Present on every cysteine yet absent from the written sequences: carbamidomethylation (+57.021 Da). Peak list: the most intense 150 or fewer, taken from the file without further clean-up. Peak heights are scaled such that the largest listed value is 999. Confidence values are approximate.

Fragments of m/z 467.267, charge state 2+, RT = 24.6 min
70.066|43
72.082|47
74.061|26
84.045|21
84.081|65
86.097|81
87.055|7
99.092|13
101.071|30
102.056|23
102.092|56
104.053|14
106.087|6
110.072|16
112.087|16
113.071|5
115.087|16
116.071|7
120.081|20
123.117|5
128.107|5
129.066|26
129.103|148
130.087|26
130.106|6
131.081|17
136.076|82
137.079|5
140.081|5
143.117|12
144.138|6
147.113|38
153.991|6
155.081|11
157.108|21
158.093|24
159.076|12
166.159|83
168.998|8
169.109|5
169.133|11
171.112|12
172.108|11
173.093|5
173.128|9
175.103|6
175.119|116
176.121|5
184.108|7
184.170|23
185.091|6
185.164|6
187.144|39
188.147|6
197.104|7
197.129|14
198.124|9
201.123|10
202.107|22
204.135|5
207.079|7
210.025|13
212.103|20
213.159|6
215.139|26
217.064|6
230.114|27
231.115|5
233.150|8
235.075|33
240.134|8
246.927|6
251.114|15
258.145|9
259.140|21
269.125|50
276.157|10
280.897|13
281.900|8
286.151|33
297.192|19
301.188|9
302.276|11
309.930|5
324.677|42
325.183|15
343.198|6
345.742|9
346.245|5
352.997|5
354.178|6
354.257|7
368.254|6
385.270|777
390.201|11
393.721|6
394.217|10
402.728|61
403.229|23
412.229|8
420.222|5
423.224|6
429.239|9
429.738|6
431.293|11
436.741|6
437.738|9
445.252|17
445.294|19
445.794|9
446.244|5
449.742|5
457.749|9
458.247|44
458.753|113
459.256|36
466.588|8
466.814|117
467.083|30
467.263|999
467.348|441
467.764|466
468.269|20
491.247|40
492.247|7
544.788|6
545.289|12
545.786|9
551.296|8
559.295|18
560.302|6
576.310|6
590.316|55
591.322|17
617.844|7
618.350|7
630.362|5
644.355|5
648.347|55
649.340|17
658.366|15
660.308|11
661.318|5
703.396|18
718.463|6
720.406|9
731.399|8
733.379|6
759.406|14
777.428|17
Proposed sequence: RGPTFVTR (very strong)
Modifications: none
Calculated mass: 932.5192 Da
Explained intensity: 38%
Order taken from the database: P3-T4
Ion assignments: 70.066 [imm. P] | 72.082 [imm. V] | 74.061 [imm. T] | 112.087 [imm. R-NH3] | 120.081 [imm. F] | 157.108 [y1-H2O] | 158.093 [y1-NH3] | 175.119 [y1] | 176.121 [y1 M+1] | 197.104 [b2-NH3] | 259.140 [y2-NH3] | 394.217 [b4-H2O] | 412.229 [b4] | 458.753 [precursor-NH3^2+] | 459.256 [precursor-NH3^2+ M+1] | 467.263 [precursor^2+] | 467.764 [precursor^2+ M+1] | 468.269 [precursor^2+ M+2] | 559.295 [b5] | 560.302 [b5 M+1] | 658.366 [b6] | 720.406 [y6] | 759.406 [b7] | 777.428 [y7]

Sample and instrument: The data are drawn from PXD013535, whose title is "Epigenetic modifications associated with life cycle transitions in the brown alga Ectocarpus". organism=Ectocarpus siliculosus. Experimental condition: strain: Ec32; material: histones from isolated nuclei; extract: acid-extracted histones, SDS-PAGE gel band, protease digest. The enzyme used for digestion was trypsin. Spectra were acquired by HCD fragmentation; the instrument was Q Exactive HF-X.